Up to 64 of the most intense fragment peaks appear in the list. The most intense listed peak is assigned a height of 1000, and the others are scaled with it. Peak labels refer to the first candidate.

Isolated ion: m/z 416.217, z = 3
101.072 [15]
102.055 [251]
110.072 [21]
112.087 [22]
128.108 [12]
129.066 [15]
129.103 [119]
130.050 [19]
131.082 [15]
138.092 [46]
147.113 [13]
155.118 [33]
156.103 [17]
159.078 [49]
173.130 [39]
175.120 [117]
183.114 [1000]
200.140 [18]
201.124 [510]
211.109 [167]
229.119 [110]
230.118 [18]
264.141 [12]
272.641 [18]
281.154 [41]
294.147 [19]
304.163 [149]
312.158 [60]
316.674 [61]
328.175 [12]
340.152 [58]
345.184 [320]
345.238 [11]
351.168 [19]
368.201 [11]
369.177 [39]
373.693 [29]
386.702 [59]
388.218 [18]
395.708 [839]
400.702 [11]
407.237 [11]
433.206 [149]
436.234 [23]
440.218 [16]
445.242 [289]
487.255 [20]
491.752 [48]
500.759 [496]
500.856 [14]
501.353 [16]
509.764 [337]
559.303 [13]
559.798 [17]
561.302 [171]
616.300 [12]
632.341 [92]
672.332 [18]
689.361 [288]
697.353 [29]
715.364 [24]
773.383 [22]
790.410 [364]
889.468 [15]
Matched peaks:
175.120 → y1 +R
304.163 → y2 +E
433.206 → y3 +E
561.302 → y4 +K
281.154 → y4^2
632.341 → y5 +A
316.674 → y5^2
689.361 → y6 +G
345.184 → y6^2
790.410 → y7 +T
395.708 → y7^2
445.242 → y8^2 +V
509.764 → y9^2 +E
559.303 → y10^2 +V
229.119 → b2 +EV
272.641 → y4-17^2
672.332 → y6-17
773.383 → y7-17
386.702 → y7-18^2
436.234 → y8-18^2
500.759 → y9-18^2
211.109 → b2-18
340.152 → b3-18
102.055 → a1
201.124 → a2
101.072 → GA-28 internal
129.066 → GA internal
131.082 → TG-28 internal
159.078 → TG internal
200.140 → AK internal
112.087 → immonium R-17
Peptide call: EVEVTGAKEER
Posterior probability: 99%
Modifications: none
Monoisotopic mass: 1245.6201 Da
Share of listed intensity explained: 74%
Backbone bonds with an ion: 10 of 10
Protein: DNA-directed RNA polymerase subunit beta' (rpoC, A0A8S0WLQ8)
Position in protein: 954-964
Protein's organism: Acididesulfobacillus acetoxydans

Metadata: Sample: Acididesulfobacillus acetoxydans. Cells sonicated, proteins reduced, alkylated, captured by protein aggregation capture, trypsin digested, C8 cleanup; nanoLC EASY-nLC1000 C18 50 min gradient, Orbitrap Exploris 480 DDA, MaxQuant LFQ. Conditions of this sample: strain: DSM 29876; material: cells; medium: anoxic basal medium with glycerol and yeast extract; time: mid-exponential phase; treatment: sulfate as electron acceptor (20 mM sulfate). Proteolysis was carried out with trypsin. Precursors were fragmented using HCD; instrument: Orbitrap Exploris 480.